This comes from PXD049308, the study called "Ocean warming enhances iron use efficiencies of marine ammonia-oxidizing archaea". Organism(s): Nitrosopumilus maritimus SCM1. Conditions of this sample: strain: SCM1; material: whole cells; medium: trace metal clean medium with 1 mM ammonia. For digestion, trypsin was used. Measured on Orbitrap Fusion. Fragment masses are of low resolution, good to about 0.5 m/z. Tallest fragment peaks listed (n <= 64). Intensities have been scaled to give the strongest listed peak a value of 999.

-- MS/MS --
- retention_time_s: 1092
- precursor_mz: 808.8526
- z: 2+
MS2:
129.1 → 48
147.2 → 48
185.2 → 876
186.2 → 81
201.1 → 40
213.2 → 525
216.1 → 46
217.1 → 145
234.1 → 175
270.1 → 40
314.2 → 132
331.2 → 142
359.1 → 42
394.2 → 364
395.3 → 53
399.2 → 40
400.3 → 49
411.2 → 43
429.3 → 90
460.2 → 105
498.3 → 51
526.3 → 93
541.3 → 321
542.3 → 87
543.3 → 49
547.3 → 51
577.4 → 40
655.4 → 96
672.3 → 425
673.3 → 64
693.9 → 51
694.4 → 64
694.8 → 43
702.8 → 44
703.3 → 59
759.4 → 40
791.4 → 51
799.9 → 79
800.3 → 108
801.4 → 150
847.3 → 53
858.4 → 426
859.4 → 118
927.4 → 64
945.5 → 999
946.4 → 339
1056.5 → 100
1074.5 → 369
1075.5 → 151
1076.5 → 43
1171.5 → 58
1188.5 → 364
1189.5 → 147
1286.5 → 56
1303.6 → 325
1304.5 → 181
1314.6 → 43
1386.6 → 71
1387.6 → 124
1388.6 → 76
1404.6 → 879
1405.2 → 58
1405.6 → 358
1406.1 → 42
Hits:
1) LVTDNESGEMFC[Carbamidomethyl]SK: 0.99
Modifications: carbamidomethylation on C12
Calculated monoisotopic mass: 1615.6858 Da
Bond coverage: 11 of 13
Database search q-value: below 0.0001
Residues the ladder does not order: L1-V2, E9-M10
Explained peaks: 147.2 (y1); 234.1 (y2); 394.2 (y3); 541.3 (y4); 801.4 (y6); 858.4 (y7); 945.5 (y8); 1074.5 (y9); 1188.5 (y10); 1303.6 (y11); 1404.6 (y12); 702.8 (y12++); 213.2 (b2); 314.2 (b3); 429.3 (b4); 543.3 (b5); 759.4 (b7); 129.1 (y1-H2O); 216.1 (y2-H2O); 217.1 (y2-NH3); 1056.5 (y9-H2O); 1171.5 (y10-NH3); 1286.5 (y11-NH3); 1386.6 (y12-H2O); 1387.6 (y12-NH3); 693.9 (y12-H2O++); 411.2 (b4-H2O); 526.3 (b5-NH3); 655.4 (b6-NH3); 185.2 (a2); 672.3 (y5 or b6); 799.9 (precursor-H2O++); 395.3 (y3 isotope); 542.3 (y4 isotope); 859.4 (y7 isotope); 946.4 (y8 isotope); 1075.5 (y9 isotope); 1189.5 (y10 isotope); 1304.5 (y11 isotope); 1388.6 (y12-NH3 isotope)